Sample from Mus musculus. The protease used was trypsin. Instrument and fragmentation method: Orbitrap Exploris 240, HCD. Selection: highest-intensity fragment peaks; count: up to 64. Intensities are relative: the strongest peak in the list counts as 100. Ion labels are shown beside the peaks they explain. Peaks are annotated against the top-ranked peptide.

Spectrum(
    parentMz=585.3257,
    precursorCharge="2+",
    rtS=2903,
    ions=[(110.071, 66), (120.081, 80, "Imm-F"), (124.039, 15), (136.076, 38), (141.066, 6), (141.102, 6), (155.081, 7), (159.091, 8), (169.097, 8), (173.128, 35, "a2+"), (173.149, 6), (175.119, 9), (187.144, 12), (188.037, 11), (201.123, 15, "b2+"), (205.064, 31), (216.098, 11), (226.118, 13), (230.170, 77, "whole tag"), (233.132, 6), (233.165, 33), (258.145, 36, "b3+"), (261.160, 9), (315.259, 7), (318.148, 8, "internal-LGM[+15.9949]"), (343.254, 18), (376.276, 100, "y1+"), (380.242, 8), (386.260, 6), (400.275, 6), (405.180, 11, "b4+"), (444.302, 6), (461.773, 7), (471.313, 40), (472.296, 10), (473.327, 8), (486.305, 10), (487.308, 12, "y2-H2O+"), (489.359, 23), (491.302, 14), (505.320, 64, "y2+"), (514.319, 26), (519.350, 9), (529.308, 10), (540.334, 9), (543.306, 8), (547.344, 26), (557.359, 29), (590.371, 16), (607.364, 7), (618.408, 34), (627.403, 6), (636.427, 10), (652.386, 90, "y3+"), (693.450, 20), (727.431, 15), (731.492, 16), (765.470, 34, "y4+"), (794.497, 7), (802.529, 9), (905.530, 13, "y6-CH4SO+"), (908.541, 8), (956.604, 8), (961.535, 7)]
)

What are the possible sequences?
SLGM[+15.9949]IFEK[+229.1629]
Estimated confidence: 99%